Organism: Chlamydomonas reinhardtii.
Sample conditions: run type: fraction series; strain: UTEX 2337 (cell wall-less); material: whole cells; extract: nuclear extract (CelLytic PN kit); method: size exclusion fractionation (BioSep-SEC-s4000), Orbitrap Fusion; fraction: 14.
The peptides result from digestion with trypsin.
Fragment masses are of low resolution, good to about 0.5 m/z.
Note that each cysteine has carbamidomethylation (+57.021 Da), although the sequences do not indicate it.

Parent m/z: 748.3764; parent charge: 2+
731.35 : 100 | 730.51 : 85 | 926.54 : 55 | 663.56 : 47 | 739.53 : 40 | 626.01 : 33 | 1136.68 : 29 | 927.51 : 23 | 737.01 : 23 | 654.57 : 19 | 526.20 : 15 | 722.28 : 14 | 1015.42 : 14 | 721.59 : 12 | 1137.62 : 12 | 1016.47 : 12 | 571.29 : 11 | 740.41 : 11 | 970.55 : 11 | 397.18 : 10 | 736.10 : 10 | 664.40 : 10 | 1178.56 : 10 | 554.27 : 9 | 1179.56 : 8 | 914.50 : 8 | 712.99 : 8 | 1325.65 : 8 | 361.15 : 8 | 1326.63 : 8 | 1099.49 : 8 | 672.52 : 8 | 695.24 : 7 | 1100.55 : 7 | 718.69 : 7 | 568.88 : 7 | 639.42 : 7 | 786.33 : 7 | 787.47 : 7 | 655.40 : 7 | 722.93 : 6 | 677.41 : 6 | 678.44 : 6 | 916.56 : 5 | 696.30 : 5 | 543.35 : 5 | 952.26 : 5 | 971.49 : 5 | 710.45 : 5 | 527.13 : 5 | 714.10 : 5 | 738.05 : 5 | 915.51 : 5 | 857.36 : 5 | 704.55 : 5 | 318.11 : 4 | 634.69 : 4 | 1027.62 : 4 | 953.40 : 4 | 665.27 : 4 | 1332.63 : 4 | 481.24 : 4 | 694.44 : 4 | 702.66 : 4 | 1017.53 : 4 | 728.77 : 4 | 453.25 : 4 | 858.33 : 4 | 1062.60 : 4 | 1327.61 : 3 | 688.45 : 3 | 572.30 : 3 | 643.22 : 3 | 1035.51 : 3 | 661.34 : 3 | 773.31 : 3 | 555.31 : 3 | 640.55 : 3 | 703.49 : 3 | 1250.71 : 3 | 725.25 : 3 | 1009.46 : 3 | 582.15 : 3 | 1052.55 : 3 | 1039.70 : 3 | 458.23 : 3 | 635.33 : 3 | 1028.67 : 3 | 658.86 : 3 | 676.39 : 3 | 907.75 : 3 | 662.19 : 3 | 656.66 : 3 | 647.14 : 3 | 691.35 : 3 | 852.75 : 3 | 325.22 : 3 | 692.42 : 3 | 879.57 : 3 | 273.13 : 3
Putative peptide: AVFYTQFLESYK
P(correct): 0.99
Lower-ranked matches: none found
Modifications: none
Monoisotopic mass: 1494.7395 Da
Mass error: -0.8 ppm
Protein match: 26S proteasome regulatory subunit RPN7 (CHLRE_13g581450v5, A0A2K3D0E5)
Location: 296-307
Taxon: Chlamydomonas reinhardtii
Precursor neutral mass: 1494.738 Da
Residues whose order the peaks leave open: S10-K12
Ions assigned:
- 397.18: y3
- 526.20: y4
- 639.42: y5
- 786.33: y6
- 914.50: y7
- 1015.42: y8
- 1178.56: y9
- 1325.65: y10
- 663.56: y10^2+
- 712.99: y11^2+
- 318.11: b3
- 481.24: b4
- 710.45: b6
- 857.36: b7
- 970.55: b8
- 1099.49: b9
- 1332.63: b11-NH3
- 453.25: a4
- 554.27: a5
- 739.53: precursor-H2O^2+
- 527.13: y4 isotope
- 640.55: y5 isotope
- 915.51: y7 isotope
- 971.49: b8 isotope
- 1179.56: y9 isotope
- 1326.63: y10 isotope